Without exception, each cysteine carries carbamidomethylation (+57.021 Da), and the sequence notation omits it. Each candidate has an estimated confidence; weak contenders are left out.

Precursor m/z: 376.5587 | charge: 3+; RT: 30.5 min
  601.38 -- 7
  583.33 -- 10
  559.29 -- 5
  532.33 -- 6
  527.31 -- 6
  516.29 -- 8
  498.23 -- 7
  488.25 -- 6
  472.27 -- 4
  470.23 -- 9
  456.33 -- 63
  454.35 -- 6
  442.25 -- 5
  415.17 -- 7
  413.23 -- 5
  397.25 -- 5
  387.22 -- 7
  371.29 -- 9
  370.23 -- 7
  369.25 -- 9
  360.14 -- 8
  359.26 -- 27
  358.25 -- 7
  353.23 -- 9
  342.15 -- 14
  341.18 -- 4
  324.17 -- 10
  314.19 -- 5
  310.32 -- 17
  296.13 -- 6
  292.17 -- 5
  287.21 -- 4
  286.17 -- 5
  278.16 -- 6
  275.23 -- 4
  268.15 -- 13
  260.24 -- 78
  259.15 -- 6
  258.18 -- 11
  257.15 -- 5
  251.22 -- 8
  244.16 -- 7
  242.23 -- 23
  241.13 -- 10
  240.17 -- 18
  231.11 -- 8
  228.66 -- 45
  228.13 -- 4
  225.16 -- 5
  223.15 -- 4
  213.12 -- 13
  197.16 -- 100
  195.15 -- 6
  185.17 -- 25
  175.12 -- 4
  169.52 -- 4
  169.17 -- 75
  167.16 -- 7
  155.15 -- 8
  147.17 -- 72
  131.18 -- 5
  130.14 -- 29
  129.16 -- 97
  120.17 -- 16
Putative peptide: LKEETAPVIK
Confidence: high
Formula: C51H90N12O16; Monoisotopic mass: 1126.6598 Da; Precursor mass error: -4.9 ppm; Explained intensity: 44%; Cleavages seen: 7 of 9; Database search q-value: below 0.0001; Source protein: Thioredoxin domain-containing protein (AB1Y20_015587, A0AB34JY72); Neutral mass: 1126.654 Da
Peaks accounted for: 129.16 y1-H2O, 147.17 y1, 225.16 b2-NH3, 228.66 y4(2+), 242.23 b2, 260.24 y2, 353.23 b3-H2O, 359.26 y3, 360.14 y3 M+1, 371.29 b3, 456.33 y4, 527.31 y5, 583.33 b5-H2O, 601.38 b5

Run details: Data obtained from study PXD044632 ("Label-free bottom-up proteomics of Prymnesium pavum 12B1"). The sample was prepared from Prymnesium parvum. Recorded for this sample: strain: 12B1; material: lyophilized cell pellet; extract: tryptic peptides (urea/SDS lysate). Peptides were generated by digestion with trypsin. MS2 spectra: HCD, acquired on Orbitrap Fusion. Expect fragment mass errors of up to 0.5 m/z.